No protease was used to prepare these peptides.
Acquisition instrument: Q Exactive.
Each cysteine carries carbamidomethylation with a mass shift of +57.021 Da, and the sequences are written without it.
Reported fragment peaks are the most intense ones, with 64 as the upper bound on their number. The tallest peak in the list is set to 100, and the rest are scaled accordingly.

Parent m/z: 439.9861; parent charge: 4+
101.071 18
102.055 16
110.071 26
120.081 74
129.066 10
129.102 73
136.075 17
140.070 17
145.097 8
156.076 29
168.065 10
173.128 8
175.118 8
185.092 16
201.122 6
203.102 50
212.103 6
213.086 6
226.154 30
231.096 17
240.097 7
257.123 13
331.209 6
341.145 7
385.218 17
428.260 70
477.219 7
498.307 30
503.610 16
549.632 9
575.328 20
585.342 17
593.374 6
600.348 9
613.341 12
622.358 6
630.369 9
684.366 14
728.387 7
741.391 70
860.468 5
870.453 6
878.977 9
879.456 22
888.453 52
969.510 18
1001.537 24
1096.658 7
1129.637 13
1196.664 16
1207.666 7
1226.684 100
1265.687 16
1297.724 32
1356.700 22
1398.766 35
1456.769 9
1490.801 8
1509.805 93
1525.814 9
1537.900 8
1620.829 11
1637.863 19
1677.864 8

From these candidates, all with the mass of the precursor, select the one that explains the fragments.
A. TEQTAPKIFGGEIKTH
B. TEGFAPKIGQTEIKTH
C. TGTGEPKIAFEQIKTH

It's A: TEQTAPKIFGGEIKTH. b and y ions that find a matching peak: 14 for A, 7 for B and 5 for C.

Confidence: near certain, 99%
Fragment ions:
y1	156.076
y2	257.123
y2^2+	129.066
y3	385.218
y4	498.307
y6	684.366
y7	741.391
y8	888.453
y9	1001.537
y10	1129.637
y11	1226.684
y12	1297.724
y13	1398.766
b2	231.096
y8-H2O	870.453
y14-NH3	1509.805
y15-H2O	1637.863
b2-H2O	213.086
b3-H2O	341.145
a2	203.102
internal PK	226.154
internal PKIFGG	600.348
immonium Q	101.071
immonium E	102.055
immonium H	110.071
immonium F	120.081